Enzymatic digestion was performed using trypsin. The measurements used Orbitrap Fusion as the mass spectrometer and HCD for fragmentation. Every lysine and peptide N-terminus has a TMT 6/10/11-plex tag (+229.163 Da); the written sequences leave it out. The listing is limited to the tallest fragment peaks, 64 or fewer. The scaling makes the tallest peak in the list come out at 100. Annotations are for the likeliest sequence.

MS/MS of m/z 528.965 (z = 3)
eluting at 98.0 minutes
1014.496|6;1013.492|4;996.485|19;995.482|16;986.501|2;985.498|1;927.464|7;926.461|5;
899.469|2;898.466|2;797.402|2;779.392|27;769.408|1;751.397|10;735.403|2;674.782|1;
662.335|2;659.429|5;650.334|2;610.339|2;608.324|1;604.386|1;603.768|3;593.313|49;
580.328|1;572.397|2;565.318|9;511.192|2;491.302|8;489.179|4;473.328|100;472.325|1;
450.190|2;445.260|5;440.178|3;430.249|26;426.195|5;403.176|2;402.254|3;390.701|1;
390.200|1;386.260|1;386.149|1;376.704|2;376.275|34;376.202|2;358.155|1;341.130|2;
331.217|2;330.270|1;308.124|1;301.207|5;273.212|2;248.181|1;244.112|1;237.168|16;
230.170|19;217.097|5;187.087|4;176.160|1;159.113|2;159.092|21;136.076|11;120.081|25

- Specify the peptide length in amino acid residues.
  It has 9 residues.

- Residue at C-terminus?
  It is lysine (K).

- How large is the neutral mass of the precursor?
  Take the m/z, subtract 1.00728, multiply what remains by 3, and you get 1583.873 Da.

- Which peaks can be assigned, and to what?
  - 120.081: imm(F)
- 136.076: imm(Y)
- 159.092: imm(W)
- 230.170: intact tag
- 237.168: y2 2+
- 273.212: a1
- 301.207: b1
- 376.275: y1
- 402.254: a2
- 430.249: b2
- 473.328: y2
- 565.318: a3
- 572.397: y3
- 593.313: b3
- 659.429: y4
- 751.397: a4
- 779.392: b4
- 898.466: a5
- 926.461: b5
- 985.498: a6
- 995.482: b6-H2O
- 996.485: b6-H2O isotope
- 1013.492: b6

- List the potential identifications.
  AEYWFSVPK
Confidence in the match: 0.99

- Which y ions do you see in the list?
  y1, y2, y3 and y4.